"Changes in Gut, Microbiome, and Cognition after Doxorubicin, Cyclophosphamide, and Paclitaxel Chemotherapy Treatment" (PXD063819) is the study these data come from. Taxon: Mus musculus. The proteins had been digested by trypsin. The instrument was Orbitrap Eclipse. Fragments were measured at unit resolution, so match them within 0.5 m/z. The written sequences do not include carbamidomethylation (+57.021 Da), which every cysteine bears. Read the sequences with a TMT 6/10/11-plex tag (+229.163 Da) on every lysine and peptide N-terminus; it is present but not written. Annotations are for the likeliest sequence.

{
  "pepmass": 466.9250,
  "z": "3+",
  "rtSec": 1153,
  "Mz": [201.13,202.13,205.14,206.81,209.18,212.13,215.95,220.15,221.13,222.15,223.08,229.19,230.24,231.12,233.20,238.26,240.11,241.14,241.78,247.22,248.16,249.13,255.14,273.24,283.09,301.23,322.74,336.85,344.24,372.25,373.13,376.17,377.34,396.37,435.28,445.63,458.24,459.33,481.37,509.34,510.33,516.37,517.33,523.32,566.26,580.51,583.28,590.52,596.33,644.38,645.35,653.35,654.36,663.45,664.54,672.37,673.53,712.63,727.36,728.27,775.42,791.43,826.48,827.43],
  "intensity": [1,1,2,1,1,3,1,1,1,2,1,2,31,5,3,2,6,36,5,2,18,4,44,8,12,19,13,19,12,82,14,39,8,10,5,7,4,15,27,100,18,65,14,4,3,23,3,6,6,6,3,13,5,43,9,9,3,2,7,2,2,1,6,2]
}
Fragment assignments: {"255.14": "b3++", "273.24": "a1", "301.23": "b1", "336.85": "b4++", "344.24": "a2", "372.25": "b2", "373.13": "b2 13C", "376.17": "y1", "377.34": "y1 13C", "481.37": "a3", "509.34": "b3", "510.33": "b3 13C", "523.32": "y2", "580.51": "y3", "672.37": "b4", "673.53": "b4 13C", "727.36": "y4", "728.27": "y4 13C"}
Matches:
- AAHYFGM[+15.9949]K, probability 0.99
Molecular formula: C59[13C]8H101N13[15N]2O15S
Monoisotopic mass: 1397.7531 Da
Precursor error: +0.0 ppm
Intensity explained: 53%
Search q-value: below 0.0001
From protein: Sphingosine-1-phosphate lyase 1 (Sgpl1, Q8R0X7)
Organism: Mus musculus
Neutral mass: 1397.753 Da
Order not fixed by the main ion series: none